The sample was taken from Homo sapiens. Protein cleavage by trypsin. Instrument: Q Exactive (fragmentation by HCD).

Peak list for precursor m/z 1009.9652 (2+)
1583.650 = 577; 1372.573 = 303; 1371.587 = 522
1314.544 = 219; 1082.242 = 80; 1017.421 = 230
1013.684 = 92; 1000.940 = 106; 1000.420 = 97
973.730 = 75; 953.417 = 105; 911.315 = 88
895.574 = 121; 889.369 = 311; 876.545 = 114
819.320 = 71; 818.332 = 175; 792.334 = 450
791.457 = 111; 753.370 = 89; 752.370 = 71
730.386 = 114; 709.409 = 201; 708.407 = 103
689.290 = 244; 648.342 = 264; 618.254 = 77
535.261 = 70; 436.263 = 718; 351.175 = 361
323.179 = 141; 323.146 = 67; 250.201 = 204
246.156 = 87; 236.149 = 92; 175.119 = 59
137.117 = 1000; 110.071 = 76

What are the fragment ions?
y5 618.254; y6 +A 689.290; y7 +E 818.332; y8 +A 889.369; y9 +Q 1017.421; y12 +PEA 1314.544; y13 +G 1371.587; y15 +PD 1583.650; y15^2+ 792.334; y18^2+ +K(+8)AD 953.417; b2 +IK(+8) 250.201; b4 +AD 436.263; b6 +PD 648.342; prec-H2O^2+ 1000.940; int. K(+8)AD 323.179

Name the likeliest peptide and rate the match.
- IK(+8)ADPDGPEAQAEAC(cam)SGER(+10) (confidence 99%)

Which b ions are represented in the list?
b2, b4 and b6.